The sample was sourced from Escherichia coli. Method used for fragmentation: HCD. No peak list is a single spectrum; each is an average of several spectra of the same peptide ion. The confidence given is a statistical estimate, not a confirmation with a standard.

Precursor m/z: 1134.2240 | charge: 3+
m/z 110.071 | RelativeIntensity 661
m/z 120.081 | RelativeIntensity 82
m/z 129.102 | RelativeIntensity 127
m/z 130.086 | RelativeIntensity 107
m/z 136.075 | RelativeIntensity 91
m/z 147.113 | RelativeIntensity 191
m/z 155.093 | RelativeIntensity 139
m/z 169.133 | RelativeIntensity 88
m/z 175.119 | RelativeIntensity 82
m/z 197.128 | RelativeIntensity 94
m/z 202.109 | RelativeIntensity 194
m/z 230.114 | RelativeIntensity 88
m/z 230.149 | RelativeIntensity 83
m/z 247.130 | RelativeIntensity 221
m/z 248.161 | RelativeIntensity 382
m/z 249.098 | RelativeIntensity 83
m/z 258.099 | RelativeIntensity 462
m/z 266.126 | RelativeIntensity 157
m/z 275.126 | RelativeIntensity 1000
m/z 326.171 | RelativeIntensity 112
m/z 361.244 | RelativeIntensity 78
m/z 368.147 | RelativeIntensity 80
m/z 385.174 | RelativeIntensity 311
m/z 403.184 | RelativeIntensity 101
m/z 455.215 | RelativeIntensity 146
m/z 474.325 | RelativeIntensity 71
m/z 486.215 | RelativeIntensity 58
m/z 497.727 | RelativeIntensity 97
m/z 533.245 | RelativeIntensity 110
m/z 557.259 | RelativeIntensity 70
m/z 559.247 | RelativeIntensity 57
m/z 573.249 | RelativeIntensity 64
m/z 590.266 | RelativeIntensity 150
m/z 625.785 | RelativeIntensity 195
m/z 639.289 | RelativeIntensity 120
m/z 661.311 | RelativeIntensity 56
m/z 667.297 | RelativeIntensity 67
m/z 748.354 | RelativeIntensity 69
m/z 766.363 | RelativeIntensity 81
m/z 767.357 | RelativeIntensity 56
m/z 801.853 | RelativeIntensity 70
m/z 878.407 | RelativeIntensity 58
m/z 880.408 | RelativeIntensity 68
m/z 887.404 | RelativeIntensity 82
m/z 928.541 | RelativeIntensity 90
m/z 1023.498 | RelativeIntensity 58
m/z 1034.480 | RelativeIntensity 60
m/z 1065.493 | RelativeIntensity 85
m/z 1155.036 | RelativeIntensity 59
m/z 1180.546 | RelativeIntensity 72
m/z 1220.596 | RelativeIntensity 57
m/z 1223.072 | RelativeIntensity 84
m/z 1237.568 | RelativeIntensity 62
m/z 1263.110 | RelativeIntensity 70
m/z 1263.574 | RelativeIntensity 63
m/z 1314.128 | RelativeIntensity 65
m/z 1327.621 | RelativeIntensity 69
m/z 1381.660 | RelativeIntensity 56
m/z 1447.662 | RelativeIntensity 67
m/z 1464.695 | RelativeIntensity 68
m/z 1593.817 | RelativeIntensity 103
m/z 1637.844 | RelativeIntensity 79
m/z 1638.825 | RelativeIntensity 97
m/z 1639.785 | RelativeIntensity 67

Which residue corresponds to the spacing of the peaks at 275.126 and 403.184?
With a residue mass of 128.059, glutamine (Q) matches the gap of 128.058.

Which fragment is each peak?
110.071 [H immonium] | 120.081 [F immonium] | 129.102 [y1-H2O] | 130.086 [y1-NH3] | 136.075 [Y immonium] | 147.113 [y1] | 169.133 [int PV-CO] | 197.128 [int PV] | 230.114 [int QT] | 230.149 [y2-H2O] | 247.130 [a2] | 248.161 [y2] | 266.126 [int HQ] | 275.126 [b2] | 326.171 [int PVE] | 361.244 [y3] | 385.174 [b3-H2O] | 403.184 [b3] | 455.215 [int PVEE] | 474.325 [y4] | 486.215 [b4-H2O] | 497.727 [b8^2+] | 533.245 [b9^2+] | 590.266 [b10^2+] | 625.785 [b11^2+] | 661.311 [b12^2+] | 667.297 [b5] | 748.354 [b6-H2O] | 766.363 [b6] | 767.357 [b6 isotope] | 880.408 [b7] | 928.541 [y8] | 1065.493 [b9] | 1180.546 [b21^2+] | 1637.844 [y14] | 1638.825 [y14 isotope]

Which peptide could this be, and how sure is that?
HHQTYVNNANAALESLPEFANLPVEELITK with a potassium ion in place of a proton (+37.956 Da); the site is not settled (0.99)

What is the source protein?
Superoxide dismutase [Mn] (sodA, P00448), residues 31 to 60.

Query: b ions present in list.
b2, b3, b5, b6, b7, b8, b9, b10, b11, b12 and b21.